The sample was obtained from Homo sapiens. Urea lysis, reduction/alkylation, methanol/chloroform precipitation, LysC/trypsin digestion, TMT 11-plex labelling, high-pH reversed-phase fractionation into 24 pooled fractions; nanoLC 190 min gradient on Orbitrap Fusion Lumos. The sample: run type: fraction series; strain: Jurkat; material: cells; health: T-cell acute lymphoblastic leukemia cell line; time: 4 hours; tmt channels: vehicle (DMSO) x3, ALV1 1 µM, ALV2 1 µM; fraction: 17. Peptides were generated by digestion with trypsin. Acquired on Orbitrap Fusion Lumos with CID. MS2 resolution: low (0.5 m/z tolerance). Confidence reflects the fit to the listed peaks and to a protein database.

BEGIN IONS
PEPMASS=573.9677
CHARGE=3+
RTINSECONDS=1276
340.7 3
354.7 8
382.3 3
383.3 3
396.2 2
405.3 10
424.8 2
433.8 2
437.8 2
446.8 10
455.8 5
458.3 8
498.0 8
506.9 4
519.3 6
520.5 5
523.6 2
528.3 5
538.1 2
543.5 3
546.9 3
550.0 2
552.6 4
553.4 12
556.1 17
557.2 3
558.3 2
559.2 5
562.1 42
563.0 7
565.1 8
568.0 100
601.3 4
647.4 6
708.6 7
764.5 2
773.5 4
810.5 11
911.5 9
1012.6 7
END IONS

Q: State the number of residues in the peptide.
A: 12 residues long.

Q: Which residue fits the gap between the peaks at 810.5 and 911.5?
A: For a gap of 101.0, the match is threonine (T), with residue mass 101.0.

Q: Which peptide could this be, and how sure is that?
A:
1) (+229.16)-EVLHTTYQSQER [confident, 99%]

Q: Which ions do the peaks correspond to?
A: parent-H2O^3+ (568.0), b3-H2O (553.4), y6 (810.5), b5^2+ (405.3), b6-H2O^2+ (446.8), y7 (911.5), y8-H2O^2+ (498.0), b2 (458.3), b4^2+ (354.7), y8 (1012.6), b4 (708.6), y4 (519.3), y5 (647.4), b6^2+ (455.8), y8^2+ (506.9), b11^2+ (773.5), b8^2+ (601.3), a3 (543.5)

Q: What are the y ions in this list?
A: y4, y5, y6, y7 and y8.

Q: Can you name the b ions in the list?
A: b2, b4, b5, b6, b8 and b11.

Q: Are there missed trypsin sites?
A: None present.